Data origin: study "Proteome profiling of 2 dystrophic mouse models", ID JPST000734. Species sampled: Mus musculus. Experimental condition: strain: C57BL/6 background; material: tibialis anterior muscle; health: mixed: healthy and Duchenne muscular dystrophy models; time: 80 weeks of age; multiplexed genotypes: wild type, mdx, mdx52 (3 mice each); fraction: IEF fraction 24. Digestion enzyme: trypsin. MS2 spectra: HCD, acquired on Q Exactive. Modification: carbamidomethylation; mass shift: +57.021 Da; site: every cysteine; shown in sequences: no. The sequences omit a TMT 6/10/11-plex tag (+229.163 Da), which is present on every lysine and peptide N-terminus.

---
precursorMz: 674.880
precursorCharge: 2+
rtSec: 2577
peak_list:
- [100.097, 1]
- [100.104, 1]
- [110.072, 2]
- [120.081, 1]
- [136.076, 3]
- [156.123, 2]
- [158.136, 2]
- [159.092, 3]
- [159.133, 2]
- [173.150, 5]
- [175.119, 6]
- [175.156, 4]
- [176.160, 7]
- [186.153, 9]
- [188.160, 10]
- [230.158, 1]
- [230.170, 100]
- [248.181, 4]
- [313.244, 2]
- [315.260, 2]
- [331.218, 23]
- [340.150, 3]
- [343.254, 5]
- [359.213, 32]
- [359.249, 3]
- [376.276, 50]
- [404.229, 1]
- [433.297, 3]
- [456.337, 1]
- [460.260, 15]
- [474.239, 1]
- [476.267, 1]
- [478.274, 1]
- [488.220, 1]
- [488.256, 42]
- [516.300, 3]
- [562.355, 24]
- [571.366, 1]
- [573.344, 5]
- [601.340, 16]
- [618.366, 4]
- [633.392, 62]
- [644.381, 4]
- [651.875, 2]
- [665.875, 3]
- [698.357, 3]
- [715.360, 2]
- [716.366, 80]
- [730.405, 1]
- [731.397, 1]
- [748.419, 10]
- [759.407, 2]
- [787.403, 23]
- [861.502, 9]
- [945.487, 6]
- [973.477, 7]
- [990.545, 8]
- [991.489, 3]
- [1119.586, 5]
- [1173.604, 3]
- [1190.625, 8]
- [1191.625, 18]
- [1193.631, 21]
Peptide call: unidentified